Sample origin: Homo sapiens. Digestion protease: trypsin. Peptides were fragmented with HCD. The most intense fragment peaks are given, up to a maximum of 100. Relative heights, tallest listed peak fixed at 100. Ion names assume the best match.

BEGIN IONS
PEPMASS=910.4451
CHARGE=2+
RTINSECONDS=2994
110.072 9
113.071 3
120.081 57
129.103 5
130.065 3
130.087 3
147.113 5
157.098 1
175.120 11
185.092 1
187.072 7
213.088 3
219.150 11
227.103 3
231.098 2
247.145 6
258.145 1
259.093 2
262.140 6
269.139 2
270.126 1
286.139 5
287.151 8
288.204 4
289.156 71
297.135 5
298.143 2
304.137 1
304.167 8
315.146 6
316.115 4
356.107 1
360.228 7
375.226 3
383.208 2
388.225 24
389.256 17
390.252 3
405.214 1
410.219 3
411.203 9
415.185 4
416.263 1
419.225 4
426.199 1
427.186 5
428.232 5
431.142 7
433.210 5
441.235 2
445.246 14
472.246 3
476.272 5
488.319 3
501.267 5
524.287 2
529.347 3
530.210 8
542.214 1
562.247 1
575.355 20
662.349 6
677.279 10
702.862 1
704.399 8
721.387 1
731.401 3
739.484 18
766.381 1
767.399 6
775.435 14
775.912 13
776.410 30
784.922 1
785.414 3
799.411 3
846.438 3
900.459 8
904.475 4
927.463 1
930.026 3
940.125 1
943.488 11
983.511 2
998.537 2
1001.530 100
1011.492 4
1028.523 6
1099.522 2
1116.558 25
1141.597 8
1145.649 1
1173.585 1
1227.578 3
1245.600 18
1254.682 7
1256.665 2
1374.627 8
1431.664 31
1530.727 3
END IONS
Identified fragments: y9 at 1001.530; F immonium at 120.081; y13 at 1431.664; y10 at 1116.558; y5 at 575.355; y11 at 1245.600; y3 at 389.256; y7 at 775.435; int FV-CO at 219.150; y1 at 175.120; y6 at 704.399; int FVG at 304.167; int GE at 187.072; int GEED at 431.142; int FV at 247.145; b4-H2O at 428.232; int FVGE at 433.210; int PEAE at 427.186; int VG-CO at 129.103; int VGE at 286.139; y9²⁺ at 501.267; y2 at 288.204; int GEE at 316.115; int VGEE at 415.185; y8 at 904.475; int PE at 227.103; y14 at 1530.727; y4 at 488.319; int DP at 213.088; y11-H2O at 1227.578; int PEA at 298.143; int EE at 259.093; y10-NH3 at 1099.522; int EE-CO at 231.098; y9-H2O at 983.511; int VG at 157.098; int DP-CO at 185.092
What it could be:
- [Carbamyl]-VFVGEEDPEAESVTLR | firm, 99%
Mass error: +6.6 ppm
Explained intensity: 52%
Source protein: Fermitin family homolog 3 (FERMT3, Q86UX7)
Residues: 20-35
Species: Homo sapiens
Measured neutral mass: 1818.876 Da